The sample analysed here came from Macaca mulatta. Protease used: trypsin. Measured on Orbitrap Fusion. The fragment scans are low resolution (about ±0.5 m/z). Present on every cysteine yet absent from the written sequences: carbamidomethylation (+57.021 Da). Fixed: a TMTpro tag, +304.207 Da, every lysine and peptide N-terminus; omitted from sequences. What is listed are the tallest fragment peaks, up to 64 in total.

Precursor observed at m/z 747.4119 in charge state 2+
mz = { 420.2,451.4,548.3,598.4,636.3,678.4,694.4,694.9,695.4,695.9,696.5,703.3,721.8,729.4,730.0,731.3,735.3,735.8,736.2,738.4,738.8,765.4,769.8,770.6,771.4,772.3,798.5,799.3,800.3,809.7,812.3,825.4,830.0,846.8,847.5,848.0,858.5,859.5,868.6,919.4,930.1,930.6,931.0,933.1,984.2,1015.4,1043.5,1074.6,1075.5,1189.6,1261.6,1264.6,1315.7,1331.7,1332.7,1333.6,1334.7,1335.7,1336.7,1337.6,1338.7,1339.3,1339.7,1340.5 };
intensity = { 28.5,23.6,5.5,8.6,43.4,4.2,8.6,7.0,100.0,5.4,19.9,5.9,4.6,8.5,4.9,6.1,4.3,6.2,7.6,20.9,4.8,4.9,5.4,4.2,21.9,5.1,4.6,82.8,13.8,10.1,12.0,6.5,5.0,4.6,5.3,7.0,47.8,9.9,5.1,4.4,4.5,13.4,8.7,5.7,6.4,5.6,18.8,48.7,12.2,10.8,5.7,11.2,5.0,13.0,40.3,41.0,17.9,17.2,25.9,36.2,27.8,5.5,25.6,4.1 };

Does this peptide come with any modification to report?
No modifications to list.

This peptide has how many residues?
7 residues long.

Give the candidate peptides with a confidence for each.
1. DSEYPFK: 99%

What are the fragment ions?
y3 = 695.4; b4 = 799.3; y6 = 1074.6; y4 = 858.5; b3 = 636.3; b1 = 420.2; y1 = 451.4; a4 = 771.4; prec-H2O++ = 738.4; b6 = 1043.5; b4 isotope = 800.3; y6 isotope = 1075.5; y4 isotope = 859.5; y2 = 598.4; y3-NH3 = 678.4

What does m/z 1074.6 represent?
The peak at m/z 1074.6 comes from y6, that is, the last 6 residues (SEYPFK), charge 1+.

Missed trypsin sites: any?
No site was missed.